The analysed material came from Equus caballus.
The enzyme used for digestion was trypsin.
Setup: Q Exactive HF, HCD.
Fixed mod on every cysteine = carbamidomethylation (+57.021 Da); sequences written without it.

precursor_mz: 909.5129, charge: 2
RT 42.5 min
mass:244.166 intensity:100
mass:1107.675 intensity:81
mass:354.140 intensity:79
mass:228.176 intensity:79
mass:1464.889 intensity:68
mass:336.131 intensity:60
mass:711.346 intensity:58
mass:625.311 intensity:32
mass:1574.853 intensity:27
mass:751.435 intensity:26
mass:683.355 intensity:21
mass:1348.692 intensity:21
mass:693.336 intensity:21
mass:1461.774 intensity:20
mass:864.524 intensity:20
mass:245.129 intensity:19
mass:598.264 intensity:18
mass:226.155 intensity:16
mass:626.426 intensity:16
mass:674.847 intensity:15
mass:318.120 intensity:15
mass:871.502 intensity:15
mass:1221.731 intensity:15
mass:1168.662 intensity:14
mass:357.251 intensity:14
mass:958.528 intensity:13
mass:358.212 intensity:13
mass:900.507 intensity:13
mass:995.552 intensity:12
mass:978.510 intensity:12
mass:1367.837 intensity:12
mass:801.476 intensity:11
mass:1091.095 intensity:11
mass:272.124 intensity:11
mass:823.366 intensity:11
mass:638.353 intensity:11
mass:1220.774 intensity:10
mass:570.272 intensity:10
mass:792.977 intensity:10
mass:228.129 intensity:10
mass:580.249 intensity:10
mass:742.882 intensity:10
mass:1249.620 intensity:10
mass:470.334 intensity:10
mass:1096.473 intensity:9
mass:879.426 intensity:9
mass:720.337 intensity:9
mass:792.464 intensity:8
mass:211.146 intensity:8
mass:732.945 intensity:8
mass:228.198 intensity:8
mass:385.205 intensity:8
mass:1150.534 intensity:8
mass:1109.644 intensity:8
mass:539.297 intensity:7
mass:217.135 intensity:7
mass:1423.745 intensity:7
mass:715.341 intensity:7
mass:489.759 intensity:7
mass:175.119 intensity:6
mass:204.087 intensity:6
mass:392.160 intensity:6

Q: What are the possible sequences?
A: ESHPFLPAVVDGVLLPK (99%)

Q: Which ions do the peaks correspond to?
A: internal-LP at 211.146; internal-PF-28 at 217.135; y2-18 at 226.155; y2 at 244.166; internal-PF at 245.129; internal-VDG at 272.124; b3-18 at 336.131; b3 at 354.140; y3 at 357.251; internal-PFL at 358.212; internal-AVVD at 385.205; y4 at 470.334; b9^2 at 489.759; b10^2 at 539.297; b5-18 at 580.249; b5 at 598.264; b12^2 at 625.311; y6 at 626.426; b13^2 at 674.847; a6 at 683.355; b6-18 at 693.336; b6 at 711.346; y14^2 at 732.945; y15-18^2 at 792.464; y15-17^2 at 792.977; y15^2 at 801.476; b8 at 879.426; parent-18^2 at 900.507; b9 at 978.510; y11 at 1107.675; y12 at 1220.774; b12 at 1249.620; b13 at 1348.692; y13 at 1367.837; b14 at 1461.774; y14 at 1464.889; b15 at 1574.853

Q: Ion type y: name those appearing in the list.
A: y2, y3, y4, y6, y11, y12, y13, y14 and y15.